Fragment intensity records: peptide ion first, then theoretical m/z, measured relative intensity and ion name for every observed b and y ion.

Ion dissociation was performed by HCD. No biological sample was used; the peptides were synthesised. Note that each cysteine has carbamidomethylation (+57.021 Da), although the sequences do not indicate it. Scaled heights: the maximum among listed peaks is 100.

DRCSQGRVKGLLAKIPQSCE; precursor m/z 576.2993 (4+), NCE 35
<148.060, 100> = y1
<272.135, 3> = b2
<308.091, 49> = y2
<395.123, 12> = y3
<419.888, 5> = b11^3
<430.693, 6> = b7^2
<448.583, 57> = y12^3
<457.582, 7> = b12^3
<480.227, 2> = b8^2
<481.261, 9> = b13^3
<523.182, 2> = y4
<523.960, 26> = b14^3
<544.275, 12> = b9^2
<561.654, 62> = b15^3
<572.786, 12> = b10^2
<594.005, 13> = b16^3
<595.333, 2> = y16^3
<608.324, 7> = y11^2
<620.234, 27> = y5
<629.328, 28> = b11^2
<636.691, 19> = b17^3
<665.702, 22> = b18^3
<672.371, 13> = y12^2
<685.870, 20> = b12^2
<719.046, 8> = b19^3
<721.388, 32> = b13^2
<721.905, 23> = y13^2
<733.319, 4> = y6
<785.436, 32> = b14^2
<841.978, 25> = b15^2
<861.413, 3> = y7
<932.451, 5> = y8

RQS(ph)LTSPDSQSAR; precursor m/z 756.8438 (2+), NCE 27
<175.119, 18> = y1
<246.156, 5> = y2
<285.167, 35> = b2
<333.188, 7> = y3
<452.165, 10> = b3
<548.279, 100> = y5
<565.249, 7> = b4
<663.306, 5> = y6
<666.297, 12> = b5
<753.329, 18> = b6
<760.358, 56> = y7
<847.390, 40> = y8
<948.438, 60> = y9
<965.409, 50> = b8
<1061.522, 44> = y10
<1228.521, 20> = y11
<1338.569, 8> = b12

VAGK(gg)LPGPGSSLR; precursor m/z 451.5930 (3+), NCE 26
<171.113, 19> = b2
<175.119, 2> = y1
<228.134, 1> = b3
<292.182, 1> = b5^2
<308.674, 37> = y6^2
<340.708, 1> = b6^2
<369.219, 2> = b7^2
<375.235, 3> = y3
<385.711, 29> = y8^2
<442.253, 9> = y9^2
<462.267, 6> = y4
<470.272, 3> = b4
<519.289, 17> = y5
<563.322, 5> = y10^2
<583.356, 15> = b5
<591.833, 19> = y11^2
<616.341, 26> = y6
<627.352, 24> = y12^2
<673.363, 23> = y7
<737.430, 10> = b7
<770.416, 100> = y8
<883.500, 16> = y9

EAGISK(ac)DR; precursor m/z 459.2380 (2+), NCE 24
<175.119, 4> = y1
<201.087, 6> = b2
<258.108, 5> = b3
<274.145, 4> = y4^2
<290.146, 7> = y2
<330.687, 4> = y5^2
<359.198, 3> = y6^2
<371.193, 1> = b4
<394.717, 3> = y7^2
<460.251, 13> = y3
<547.283, 100> = y4
<660.367, 4> = y5
<717.389, 23> = y6
<788.426, 2> = y7

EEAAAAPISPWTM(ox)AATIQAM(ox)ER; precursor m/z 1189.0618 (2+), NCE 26
<330.130, 10> = b3
<401.167, 14> = b4
<451.197, 3> = y3
<472.204, 31> = b5
<522.234, 12> = y4
<543.241, 40> = b6
<650.293, 21> = y5
<753.378, 12> = b8
<763.377, 4> = y6
<769.361, 36> = y13^2
<812.877, 14> = y14^2
<840.410, 6> = b9
<864.424, 17> = y7
<917.945, 100> = y16^2
<935.461, 9> = y8
<953.464, 30> = y17^2
<1006.499, 10> = y9
<1153.534, 5> = y10
<1254.582, 11> = y11
<1537.714, 46> = y13
<1624.746, 23> = y14
<1834.883, 56> = y16

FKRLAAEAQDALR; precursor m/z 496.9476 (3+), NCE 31
<175.119, 25> = y1
<276.171, 2> = b2
<288.203, 13> = y2
<301.666, 7> = y5^2
<308.700, 8> = b5^2
<337.185, 6> = y6^2
<344.219, 19> = b6^2
<359.240, 43> = y3
<408.740, 36> = b7^2
<432.272, 4> = b3
<444.259, 39> = b8^2
<474.267, 100> = y4
<508.288, 12> = b9^2
<545.356, 3> = b4
<565.801, 10> = b10^2
<602.326, 72> = y5
<607.336, 15> = y11^2
<616.393, 14> = b5
<671.383, 13> = y12^2
<673.363, 47> = y6
<687.430, 21> = b6
<802.405, 12> = y7
<816.473, 29> = b7
<873.442, 4> = y8
<887.510, 16> = b8

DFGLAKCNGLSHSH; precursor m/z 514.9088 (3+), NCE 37
<156.077, 100> = y1
<234.104, 2> = y4^2
<243.109, 32> = y2
<263.103, 20> = b2
<320.124, 16> = b3
<380.168, 12> = y3
<433.208, 3> = b4
<456.193, 2> = y8^2
<467.200, 19> = y4
<520.241, 12> = y9^2
<555.759, 10> = y10^2
<580.284, 4> = y5
<612.301, 2> = y11^2
<637.305, 9> = y6
<640.812, 16> = y12^2
<751.348, 12> = y7
<911.379, 16> = y8
<1039.474, 5> = y9
<1110.511, 2> = y10

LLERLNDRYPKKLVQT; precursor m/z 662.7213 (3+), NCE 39
<120.066, 37> = y1
<227.175, 20> = b2
<248.124, 12> = y2
<356.218, 2> = b3
<505.791, 45> = b8^2
<512.319, 11> = b4
<587.322, 16> = b9^2
<635.849, 7> = b10^2
<699.896, 72> = b11^2
<737.922, 4> = y12^2
<739.446, 9> = b6
<763.944, 100> = b12^2
<820.486, 21> = b13^2
<854.473, 69> = b7
<870.020, 14> = b14^2
<1010.574, 3> = b8
<1270.690, 7> = b10
<1398.785, 2> = b11

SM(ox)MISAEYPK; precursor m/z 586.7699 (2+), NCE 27
<147.113, 2> = y1
<235.075, 78> = b2
<244.166, 26> = y2
<366.115, 39> = b3
<407.229, 11> = y3
<479.199, 8> = b4
<536.271, 5> = y4
<543.254, 7> = y9^2
<566.231, 2> = b5
<607.309, 11> = y5
<694.341, 72> = y6
<766.311, 2> = b7
<807.425, 47> = y7
<929.374, 2> = b8
<938.465, 100> = y8

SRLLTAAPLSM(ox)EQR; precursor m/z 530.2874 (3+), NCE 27
<175.119, 3> = y1
<303.178, 5> = y2
<321.700, 4> = b6^2
<333.647, 4> = y5^2
<357.224, 11> = b3
<405.745, 11> = b8^2
<432.220, 4> = y3
<438.716, 97> = y7^2
<470.309, 2> = b4
<474.234, 5> = y8^2
<571.356, 5> = b5
<579.255, 9> = y4
<642.393, 39> = b6
<666.288, 47> = y5
<713.430, 100> = b7
<779.372, 18> = y6
<876.424, 45> = y7
<923.567, 4> = b9
<947.461, 2> = y8

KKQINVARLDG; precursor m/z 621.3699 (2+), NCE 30
<257.197, 32> = b2
<385.256, 14> = b3
<460.251, 5> = y4
<469.798, 9> = b8^2
<498.340, 7> = b4
<526.340, 8> = b9^2
<531.289, 16> = y5
<557.322, 83> = y10^2
<583.854, 53> = b10^2
<612.383, 18> = b5
<630.357, 10> = y6
<711.451, 7> = b6
<744.400, 47> = y7
<782.488, 6> = b7
<857.484, 56> = y8
<985.543, 100> = y9
<1113.637, 23> = y10

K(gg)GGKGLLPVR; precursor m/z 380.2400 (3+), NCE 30
<175.119, 16> = y1
<186.124, 16> = y3^2
<242.666, 2> = y4^2
<243.145, 2> = b4^2
<274.187, 6> = y2
<300.167, 1> = b2
<328.198, 1> = b6^2
<357.188, 1> = b3
<371.240, 100> = y3
<484.324, 17> = y4
<485.283, 2> = b4
<542.305, 2> = b5
<597.408, 2> = y5
<654.430, 4> = y6
<655.389, 12> = b6
<768.473, 1> = b7

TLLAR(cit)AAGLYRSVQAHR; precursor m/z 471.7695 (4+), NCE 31
<175.119, 10> = y1
<215.139, 32> = b2
<278.676, 2> = b5^2
<328.223, 8> = b3
<383.215, 5> = y3
<396.220, 2> = y10^3
<399.260, 2> = b4
<427.241, 4> = y7^2
<508.773, 24> = y8^2
<511.274, 6> = y4
<565.315, 13> = y9^2
<593.826, 81> = y10^2
<629.344, 62> = y11^2
<664.863, 100> = y12^2
<697.374, 2> = y6
<743.405, 11> = y13^2
<778.924, 9> = y14^2